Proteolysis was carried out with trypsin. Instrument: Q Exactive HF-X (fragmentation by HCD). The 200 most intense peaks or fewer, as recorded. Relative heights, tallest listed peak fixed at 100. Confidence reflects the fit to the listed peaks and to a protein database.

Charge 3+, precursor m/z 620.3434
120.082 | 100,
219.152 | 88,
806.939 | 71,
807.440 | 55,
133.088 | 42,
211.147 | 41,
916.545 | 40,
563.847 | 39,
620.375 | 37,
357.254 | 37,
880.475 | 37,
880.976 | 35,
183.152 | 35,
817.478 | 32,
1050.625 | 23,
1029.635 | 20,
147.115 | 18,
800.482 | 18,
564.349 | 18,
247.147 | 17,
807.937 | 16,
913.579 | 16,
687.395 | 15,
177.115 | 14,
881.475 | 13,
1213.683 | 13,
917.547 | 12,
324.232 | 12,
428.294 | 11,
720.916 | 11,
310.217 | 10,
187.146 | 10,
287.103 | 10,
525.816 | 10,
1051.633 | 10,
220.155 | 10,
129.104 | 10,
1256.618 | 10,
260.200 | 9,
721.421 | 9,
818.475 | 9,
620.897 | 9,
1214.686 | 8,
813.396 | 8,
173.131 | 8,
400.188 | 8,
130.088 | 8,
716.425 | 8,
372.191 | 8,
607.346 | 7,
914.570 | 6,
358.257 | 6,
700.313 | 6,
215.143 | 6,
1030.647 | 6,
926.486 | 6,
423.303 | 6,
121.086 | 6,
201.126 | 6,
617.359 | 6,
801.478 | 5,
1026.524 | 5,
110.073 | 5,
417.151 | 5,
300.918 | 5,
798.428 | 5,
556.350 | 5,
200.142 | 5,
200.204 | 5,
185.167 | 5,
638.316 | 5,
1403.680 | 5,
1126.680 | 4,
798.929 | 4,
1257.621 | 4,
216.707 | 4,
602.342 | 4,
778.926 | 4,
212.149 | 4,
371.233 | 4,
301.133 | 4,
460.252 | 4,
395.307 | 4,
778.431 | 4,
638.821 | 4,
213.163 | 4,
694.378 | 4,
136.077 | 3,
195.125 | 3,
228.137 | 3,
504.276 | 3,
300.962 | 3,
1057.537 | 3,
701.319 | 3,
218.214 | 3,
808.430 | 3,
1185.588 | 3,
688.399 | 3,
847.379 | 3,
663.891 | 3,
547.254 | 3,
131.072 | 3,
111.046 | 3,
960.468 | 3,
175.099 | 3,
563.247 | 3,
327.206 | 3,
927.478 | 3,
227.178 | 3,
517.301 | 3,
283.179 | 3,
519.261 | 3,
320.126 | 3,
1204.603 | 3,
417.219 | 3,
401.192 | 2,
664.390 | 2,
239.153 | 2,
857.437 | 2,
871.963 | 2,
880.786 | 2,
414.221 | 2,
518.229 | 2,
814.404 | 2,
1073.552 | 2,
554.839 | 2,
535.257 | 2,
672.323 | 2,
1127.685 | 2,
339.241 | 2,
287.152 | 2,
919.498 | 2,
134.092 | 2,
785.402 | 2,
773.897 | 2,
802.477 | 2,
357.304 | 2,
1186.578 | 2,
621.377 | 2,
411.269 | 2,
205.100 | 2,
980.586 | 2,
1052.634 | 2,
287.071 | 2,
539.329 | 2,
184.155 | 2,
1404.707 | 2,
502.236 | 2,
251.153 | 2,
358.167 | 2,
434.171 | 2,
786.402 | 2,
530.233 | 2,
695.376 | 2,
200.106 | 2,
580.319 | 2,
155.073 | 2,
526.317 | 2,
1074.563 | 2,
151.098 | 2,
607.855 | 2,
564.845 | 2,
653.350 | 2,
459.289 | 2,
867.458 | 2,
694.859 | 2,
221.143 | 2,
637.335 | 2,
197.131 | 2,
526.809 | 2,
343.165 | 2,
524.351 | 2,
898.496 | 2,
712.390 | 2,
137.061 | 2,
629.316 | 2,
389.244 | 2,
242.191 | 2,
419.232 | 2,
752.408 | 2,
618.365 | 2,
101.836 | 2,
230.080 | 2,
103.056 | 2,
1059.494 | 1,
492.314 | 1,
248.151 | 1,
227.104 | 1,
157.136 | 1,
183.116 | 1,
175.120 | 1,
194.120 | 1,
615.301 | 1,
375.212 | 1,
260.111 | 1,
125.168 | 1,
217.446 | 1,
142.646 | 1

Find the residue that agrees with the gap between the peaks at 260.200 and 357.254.
The gap equals 97.054 and corresponds to proline (P), which has a residue mass of 97.053.

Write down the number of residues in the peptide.
16 amino acid residues.

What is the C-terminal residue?
K (lysine).

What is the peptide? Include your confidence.
VFGDNLYHLLMQAPLK
Estimated confidence: confident, 99%

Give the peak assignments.
- imm(F), 120.08
- a2, 219.15
- y14^2, 806.94
- y14^2 M+1, 807.44
- y3, 357.25
- y15^2, 880.48
- y15^2 M+1, 880.98
- y9, 1050.63
- y1, 147.12
- y7, 800.48
- b2, 247.15
- y14^2 M+2, 807.94
- y6, 687.40
- y15^2 M+2, 881.48
- y10, 1213.68
- y4, 428.29
- y12^2, 720.92
- int. GDN, 287.10
- y9^2, 525.82
- y9 M+1, 1051.63
- a2 M+1, 220.16
- y1-H2O, 129.10
- y2, 260.20
- y12^2 M+1, 721.42
- y10 M+1, 1214.69
- int. GDNL, 400.19
- y1-NH3, 130.09
- y10^2, 607.35
- y3 M+1, 358.26
- imm(F) M+1, 121.09
- imm(H), 110.07
- y14-NH3^2, 798.43
- y5, 556.35
- int. NL-CO, 200.14
- y14-NH3^2 M+1, 798.93
- y13^2 M+1, 778.93
- int. YH, 301.13
- y13^2, 778.43
- imm(Y), 136.08
- int. NL, 228.14
- y6 M+1, 688.40
- y11^2, 663.89
- int. LL, 227.18
- y9-NH3^2, 517.30
- int. FGD, 320.13
- int. GDNL M+1, 401.19
- y11^2 M+1, 664.39
- y15-NH3^2, 871.96
- int. LYH, 414.22
- y3-H2O, 339.24
- y4-NH3, 411.27
- int. FG, 205.10
- y9 M+2, 1052.63
- y5-NH3, 539.33
- int. HL, 251.15
- int. FGDN, 434.17
- int. QA, 200.11
- y9^2 M+1, 526.32
- int. DNL, 343.17
- y2-H2O, 242.19
- int. DN, 230.08
- b2 M+1, 248.15
- int. MQ, 260.11
Likely co-fragmented peptide: LPIVTVLDELK, 2+, precursor 620.39. Ions: b2 211.15, b3 324.23, y3 389.24, b4 423.30, y4 504.28, b5 524.35, y5 617.36, y6 716.43, y7 817.48, y8 916.55, y9 1029.64, y10 1126.68